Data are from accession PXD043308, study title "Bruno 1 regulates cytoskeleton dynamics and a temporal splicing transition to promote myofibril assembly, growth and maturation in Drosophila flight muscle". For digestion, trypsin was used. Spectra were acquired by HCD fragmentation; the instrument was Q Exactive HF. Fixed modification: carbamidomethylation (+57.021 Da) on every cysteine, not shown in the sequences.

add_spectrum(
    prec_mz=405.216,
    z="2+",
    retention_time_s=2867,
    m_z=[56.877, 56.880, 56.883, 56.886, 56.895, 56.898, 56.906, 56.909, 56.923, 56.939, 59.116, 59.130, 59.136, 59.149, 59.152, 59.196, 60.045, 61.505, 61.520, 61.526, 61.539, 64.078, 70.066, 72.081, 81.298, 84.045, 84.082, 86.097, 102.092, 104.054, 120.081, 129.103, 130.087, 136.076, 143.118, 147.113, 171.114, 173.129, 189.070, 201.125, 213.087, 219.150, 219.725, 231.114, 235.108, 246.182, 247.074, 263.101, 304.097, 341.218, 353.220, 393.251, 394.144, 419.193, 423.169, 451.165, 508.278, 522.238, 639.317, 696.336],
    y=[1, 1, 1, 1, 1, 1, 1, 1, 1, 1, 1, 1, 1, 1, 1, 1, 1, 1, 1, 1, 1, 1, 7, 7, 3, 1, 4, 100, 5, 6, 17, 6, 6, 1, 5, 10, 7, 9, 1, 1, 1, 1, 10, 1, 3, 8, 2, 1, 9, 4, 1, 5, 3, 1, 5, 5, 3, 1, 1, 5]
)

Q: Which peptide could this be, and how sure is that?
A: LGMDFVK
Estimated confidence: secure, 99%
Other candidates: n/a

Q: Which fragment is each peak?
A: y1 147.113; y2 246.182; y3 393.251; y4 508.278; y5 639.317; y6 696.336; b2 171.114; y1-18 129.103; y1-17 130.087; a2 143.118; internal GM 189.070; internal DF-28 235.108; internal MD 247.074; internal DF 263.101; internal GMD 304.097; internal MDF 394.144; internal GMDF 451.165; V immonium 72.081; K-17 immonium 84.082; L/I immonium 86.097; M immonium 104.054; F immonium 120.081